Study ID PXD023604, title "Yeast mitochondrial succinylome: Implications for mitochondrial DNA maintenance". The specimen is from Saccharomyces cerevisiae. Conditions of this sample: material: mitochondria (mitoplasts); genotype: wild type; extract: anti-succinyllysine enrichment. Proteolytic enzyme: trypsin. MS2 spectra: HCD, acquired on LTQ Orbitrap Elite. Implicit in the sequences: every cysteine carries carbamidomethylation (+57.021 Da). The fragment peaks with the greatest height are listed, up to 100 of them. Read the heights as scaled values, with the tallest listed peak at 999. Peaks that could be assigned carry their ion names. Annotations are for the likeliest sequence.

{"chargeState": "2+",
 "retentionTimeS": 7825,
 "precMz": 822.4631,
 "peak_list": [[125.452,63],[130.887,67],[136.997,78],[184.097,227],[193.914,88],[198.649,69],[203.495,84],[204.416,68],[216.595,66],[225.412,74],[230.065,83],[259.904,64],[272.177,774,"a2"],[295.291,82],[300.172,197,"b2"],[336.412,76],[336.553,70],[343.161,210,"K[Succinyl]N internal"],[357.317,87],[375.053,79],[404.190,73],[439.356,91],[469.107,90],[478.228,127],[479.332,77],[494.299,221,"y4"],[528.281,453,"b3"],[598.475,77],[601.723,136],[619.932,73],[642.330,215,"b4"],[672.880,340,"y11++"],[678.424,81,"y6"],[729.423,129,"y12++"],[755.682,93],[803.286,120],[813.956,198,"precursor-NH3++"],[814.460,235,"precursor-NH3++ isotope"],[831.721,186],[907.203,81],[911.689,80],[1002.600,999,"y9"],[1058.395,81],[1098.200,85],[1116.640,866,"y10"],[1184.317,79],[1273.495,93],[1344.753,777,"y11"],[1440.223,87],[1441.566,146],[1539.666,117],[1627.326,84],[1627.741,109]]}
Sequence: WIK[Succinyl]NPVQAISLFK
Certainty: 0.99
Modified residues: succinylation on K3; Chemical formula: C79H122N18O20; Calculated mass: 1642.9083 Da; Bonds covered: 6 of 12; From protein: Heme A synthase COX15 (COX15, P40086); Location: 269-281; Precursor neutral mass: 1642.912 Da